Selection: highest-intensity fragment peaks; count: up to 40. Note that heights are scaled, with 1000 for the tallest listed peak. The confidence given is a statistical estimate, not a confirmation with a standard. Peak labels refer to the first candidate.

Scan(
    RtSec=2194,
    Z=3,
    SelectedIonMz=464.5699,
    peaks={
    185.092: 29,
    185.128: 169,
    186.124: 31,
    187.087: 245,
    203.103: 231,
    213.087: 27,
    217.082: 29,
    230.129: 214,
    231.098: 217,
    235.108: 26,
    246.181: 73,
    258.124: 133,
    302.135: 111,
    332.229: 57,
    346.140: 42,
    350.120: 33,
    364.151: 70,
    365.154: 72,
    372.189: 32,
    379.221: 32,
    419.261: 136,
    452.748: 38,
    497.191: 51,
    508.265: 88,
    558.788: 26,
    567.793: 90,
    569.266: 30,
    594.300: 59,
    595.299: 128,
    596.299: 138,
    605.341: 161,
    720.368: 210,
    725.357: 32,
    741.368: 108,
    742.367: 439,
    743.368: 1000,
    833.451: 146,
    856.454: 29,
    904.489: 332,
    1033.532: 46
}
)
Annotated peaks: 332.229 -> y3 | 419.261 -> y4 | 605.341 -> y5 | 720.368 -> y6 | 833.451 -> y7 | 904.489 -> y8 | 452.748 -> y8++ | 1033.532 -> y9 | 567.793 -> y10++ | 258.124 -> b2 | 508.265 -> y9-H2O++ | 558.788 -> y10-H2O++ | 230.129 -> a2 | 302.135 -> internal TEA
Rank 1: AWTEALDWSGKK - 0.99
PTMs: none
Elemental formula: C64H94N16O19
Matched intensity: 35%
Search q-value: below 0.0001
Organism: Chaetomium thermophilum
Stretches of unproven order: A1-W2, G10-K12

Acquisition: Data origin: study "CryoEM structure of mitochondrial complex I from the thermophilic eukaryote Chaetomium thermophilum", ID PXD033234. Taxon: Thermochaetoides thermophila. Recorded for this sample: material: purified mitochondrial complex I. Proteolytic enzyme: trypsin. Instrument: Orbitrap Fusion Lumos, HCD.